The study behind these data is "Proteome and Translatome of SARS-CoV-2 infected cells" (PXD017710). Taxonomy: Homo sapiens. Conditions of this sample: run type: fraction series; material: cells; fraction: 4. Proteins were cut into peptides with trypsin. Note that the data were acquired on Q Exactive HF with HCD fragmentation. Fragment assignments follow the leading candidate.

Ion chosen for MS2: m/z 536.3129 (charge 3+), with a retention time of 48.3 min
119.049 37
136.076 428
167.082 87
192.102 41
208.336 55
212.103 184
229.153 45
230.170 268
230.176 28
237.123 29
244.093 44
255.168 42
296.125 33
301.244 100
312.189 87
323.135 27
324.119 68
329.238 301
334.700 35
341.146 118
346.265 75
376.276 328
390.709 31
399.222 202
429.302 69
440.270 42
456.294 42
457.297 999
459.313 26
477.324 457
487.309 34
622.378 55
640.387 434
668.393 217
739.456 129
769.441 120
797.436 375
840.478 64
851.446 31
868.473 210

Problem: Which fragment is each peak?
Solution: 136.08 = imm. Y | 212.10 = internal PN | 230.17 = cleaved tag | 244.09 = internal NE | 301.24 = a1 | 323.14 = internal PNE-H2O | 329.24 = b1 | 341.15 = internal PNE | 376.28 = y1 | 429.30 = a2 | 440.27 = b2-NH3 | 457.30 = b2 | 459.31 = y2-H2O | 477.32 = y2 | 622.38 = y3-H2O | 640.39 = y3 | 668.39 = b4 | 739.46 = y4 | 769.44 = a5 | 797.44 = b5 | 840.48 = a6 | 851.45 = b6-NH3 | 868.47 = b6

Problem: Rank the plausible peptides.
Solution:
- (tmt)-VQPNEAVYTK(tmt) (confident, 99%)

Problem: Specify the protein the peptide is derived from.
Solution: Glucose-6-phosphate 1-dehydrogenase (G6PD, P11413), residues 394 to 403.